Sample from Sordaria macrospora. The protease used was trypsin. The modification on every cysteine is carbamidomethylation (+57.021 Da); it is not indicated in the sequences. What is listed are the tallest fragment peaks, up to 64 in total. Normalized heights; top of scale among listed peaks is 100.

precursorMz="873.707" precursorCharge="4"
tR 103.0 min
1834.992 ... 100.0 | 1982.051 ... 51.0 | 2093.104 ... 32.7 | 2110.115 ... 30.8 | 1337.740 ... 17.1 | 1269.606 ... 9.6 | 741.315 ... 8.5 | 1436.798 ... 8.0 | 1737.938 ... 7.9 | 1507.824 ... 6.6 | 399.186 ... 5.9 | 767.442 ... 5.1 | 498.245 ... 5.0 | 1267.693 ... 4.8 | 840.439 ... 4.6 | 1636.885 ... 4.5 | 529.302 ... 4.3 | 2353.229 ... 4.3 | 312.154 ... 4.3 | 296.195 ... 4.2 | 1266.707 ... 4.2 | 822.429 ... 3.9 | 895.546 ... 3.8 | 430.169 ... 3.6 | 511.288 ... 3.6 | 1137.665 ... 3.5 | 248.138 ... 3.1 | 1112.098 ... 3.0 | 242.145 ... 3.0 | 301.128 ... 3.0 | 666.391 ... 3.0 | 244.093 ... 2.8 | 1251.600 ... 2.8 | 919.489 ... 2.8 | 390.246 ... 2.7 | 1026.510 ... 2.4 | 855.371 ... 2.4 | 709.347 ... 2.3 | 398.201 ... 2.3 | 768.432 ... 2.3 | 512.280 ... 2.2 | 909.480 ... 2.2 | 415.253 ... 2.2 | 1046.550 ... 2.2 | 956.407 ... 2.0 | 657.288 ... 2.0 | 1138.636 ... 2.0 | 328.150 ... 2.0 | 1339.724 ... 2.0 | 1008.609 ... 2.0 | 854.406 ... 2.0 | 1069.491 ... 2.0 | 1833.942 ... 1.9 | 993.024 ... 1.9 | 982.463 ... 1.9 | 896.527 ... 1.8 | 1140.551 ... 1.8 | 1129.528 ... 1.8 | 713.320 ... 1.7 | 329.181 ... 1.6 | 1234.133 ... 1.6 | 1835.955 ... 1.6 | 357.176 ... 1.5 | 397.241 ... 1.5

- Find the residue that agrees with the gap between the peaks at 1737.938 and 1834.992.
  They sit 97.054 apart, and that matches proline (P) (residue mass 97.053).

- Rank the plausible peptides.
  {"LSITNPDVWNEIQFPTEAVAEELKTYISKR": "99%"}

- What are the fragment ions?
  y16 (1834.992) | y17 (1982.051) | y18-NH3 (2093.104) | y18 (2110.115) | y11 (1337.740) | b11 (1269.606) | int PDVWNE (741.315) | y12 (1436.798) | y15 (1737.938) | y13 (1507.824) | int PTEA (399.186) | y6 (767.442) | b8 (840.439) | y14 (1636.885) | b5 (529.302) | int PDV (312.154) | b3-H2O (296.195) | y10 (1266.707) | b8-H2O (822.429) | y7 (895.546) | int WNE (430.169) | b5-H2O (511.288) | y9 (1137.665) | y19^2+ (1112.098) | int WN (301.128) | y5 (666.391) | int NE (244.093) | b11-H2O (1251.600) | y3 (390.246) | b9 (1026.510) | b5-NH3 (512.280) | y16-NH3^2+ (909.480) | b4 (415.253) | y18-H2O^2+ (1046.550) | int PTE (328.150) | y8 (1008.609) | b10 (1140.551) | int ITN (329.181) | int NEI (357.176) | b4-H2O (397.241)

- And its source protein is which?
  Eukaryotic translation initiation factor 2 subunit alpha (SMACR_00938, A0A8S8ZPQ3), residues 147 to 176.